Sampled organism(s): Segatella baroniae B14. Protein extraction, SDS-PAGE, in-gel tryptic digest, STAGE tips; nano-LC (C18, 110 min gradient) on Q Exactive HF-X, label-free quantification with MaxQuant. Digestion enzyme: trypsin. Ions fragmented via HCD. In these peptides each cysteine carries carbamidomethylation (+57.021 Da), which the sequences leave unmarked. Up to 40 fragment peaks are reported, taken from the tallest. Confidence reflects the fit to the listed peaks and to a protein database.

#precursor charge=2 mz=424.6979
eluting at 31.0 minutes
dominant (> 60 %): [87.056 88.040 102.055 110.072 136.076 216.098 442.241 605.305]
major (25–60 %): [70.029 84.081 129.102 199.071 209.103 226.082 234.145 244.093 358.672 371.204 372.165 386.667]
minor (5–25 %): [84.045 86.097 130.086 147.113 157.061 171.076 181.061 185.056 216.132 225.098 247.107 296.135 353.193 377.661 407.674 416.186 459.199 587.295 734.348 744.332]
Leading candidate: NEYAHSK
Reliability: high, 99%
Mods: none | Theoretical neutral mass: 847.3824 Da | Error: -1.4 ppm | Backbone bonds with an ion: 6 of 6 | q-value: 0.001 | Protein's organism: Segatella baroniae | Observed mass: 847.381 Da
Peak assignments: 84.045 is immonium E-H2O, 84.081 is immonium K-NH3, 87.056 is a1, 102.055 is immonium E, 110.072 is immonium H, 129.102 is y1-H2O, 130.086 is y1-NH3, 136.076 is immonium Y, 147.113 is y1, 209.103 is int(AH), 216.098 is a2, 216.132 is y2-H2O, 225.098 is int(HS), 226.082 is b2-H2O, 234.145 is y2, 244.093 is b2, 296.135 is int(AHS), 353.193 is y3-H2O, 358.672 is y6-H2O^2+, 371.204 is y3, 372.165 is int(YAH), 416.186 is prec-NH3^2+, 442.241 is y4, 459.199 is int(YAHS), 587.295 is y5-H2O, 605.305 is y5, 734.348 is y6